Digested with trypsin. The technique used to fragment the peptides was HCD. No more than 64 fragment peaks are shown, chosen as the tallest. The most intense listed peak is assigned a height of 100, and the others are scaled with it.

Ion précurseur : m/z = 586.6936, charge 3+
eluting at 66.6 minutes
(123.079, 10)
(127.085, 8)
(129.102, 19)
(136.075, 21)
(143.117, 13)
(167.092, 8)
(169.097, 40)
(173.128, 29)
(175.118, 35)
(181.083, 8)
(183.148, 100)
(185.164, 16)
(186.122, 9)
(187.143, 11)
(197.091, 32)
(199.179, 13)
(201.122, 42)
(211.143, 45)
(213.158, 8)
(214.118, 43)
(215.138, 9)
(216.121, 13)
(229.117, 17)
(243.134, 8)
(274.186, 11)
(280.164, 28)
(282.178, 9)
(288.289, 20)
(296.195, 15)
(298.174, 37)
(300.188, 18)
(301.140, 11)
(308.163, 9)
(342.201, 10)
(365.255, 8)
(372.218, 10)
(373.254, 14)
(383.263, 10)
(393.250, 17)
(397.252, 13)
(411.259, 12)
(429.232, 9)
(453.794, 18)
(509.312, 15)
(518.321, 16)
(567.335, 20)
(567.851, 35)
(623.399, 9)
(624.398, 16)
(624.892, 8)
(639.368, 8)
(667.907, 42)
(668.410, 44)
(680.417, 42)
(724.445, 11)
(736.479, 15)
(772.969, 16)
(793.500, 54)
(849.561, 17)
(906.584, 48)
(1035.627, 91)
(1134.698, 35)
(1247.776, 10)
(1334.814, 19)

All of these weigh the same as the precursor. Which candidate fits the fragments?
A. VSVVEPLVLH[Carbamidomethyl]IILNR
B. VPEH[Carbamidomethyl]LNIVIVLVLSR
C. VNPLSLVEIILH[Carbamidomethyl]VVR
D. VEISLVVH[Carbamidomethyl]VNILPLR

Option C, VNPLSLVEIILH[Carbamidomethyl]VVR. Matched b and y fragment ions: 1 for A, 1 for B, 20 for C and 4 for D.

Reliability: 0.90
Peak assignments: 173.128 = int(LS-CO) | 175.118 = y1+ | 183.148 = int(PL-CO) | 185.164 = int(LV-CO) | 186.122 = a2+ | 197.091 = b2-NH3+ | 201.122 = int(LS) | 211.143 = int(PL) | 213.158 = int(LV) | 214.118 = b2+ | 215.138 = int(EI-CO) | 229.117 = int(VE) | 243.134 = int(EI) | 274.186 = y2+ | 280.164 = int(PLS-H2O) | 282.178 = int(SLV-H2O) | 298.174 = int(PLS) | 300.188 = int(SLV) | 342.201 = int(LVE) | 373.254 = y3+ | 397.252 = y6++ | 411.259 = int(PLSL) | 429.232 = int(SLVE) | 453.794 = y7++ | 509.312 = y8-H2O++ | 518.321 = y8++ | 567.335 = y4+ | 567.851 = y9++ | 624.398 = y10++ | 639.368 = int(PLSLVE) | 667.907 = y11++ | 668.410 = y11++ iso1 | 680.417 = y5+ | 724.445 = y12++ | 772.969 = y13++ | 793.500 = y6+ | 906.584 = y7+ | 1035.627 = y8+ | 1134.698 = y9+ | 1247.776 = y10+ | 1334.814 = y11+